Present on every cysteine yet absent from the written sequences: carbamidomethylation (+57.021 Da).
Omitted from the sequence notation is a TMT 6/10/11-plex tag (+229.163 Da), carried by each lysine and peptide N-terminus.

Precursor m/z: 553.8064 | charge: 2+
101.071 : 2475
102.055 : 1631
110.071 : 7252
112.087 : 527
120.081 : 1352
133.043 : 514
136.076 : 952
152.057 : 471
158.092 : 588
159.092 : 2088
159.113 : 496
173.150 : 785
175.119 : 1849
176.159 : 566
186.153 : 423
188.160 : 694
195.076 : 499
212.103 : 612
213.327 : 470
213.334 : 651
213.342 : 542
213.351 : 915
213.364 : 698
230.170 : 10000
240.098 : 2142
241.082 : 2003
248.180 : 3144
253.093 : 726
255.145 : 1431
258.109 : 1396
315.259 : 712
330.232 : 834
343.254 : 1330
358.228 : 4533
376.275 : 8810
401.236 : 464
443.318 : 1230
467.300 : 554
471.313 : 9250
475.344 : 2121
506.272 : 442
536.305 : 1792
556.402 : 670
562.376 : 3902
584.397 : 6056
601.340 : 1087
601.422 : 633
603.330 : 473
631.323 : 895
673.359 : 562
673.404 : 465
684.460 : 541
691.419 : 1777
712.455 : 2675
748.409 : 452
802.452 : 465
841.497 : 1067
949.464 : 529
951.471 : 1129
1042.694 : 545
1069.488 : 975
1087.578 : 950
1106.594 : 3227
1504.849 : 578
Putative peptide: LEEFSPR
ID confidence: very likely
Elemental formula: C47[13C]4H80N11[15N]O15
Precursor mass error: +1.1 ppm
Intensity explained: 20%
Matched peaks:
175.12,y(1)
506.27,y(4)
343.25,b(1)
601.34,b(3)
748.41,b(4)
158.09,y(1)-NH3
255.15,y(2)-NH3
315.26,a(1)
102.06,immonium E
112.09,immonium R-NH3
120.08,immonium F
230.17,whole tag

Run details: The analysed material came from Homo sapiens. The sample: material: esophageal biopsy; multiplexed: Barrett's esophagus, paired adjacent normal and non-Barrett's control biopsies. Cleavage enzyme: trypsin. The instrument used was Q Exactive HF-X. Charge deconvolution was applied to those fragments whose charge was readable.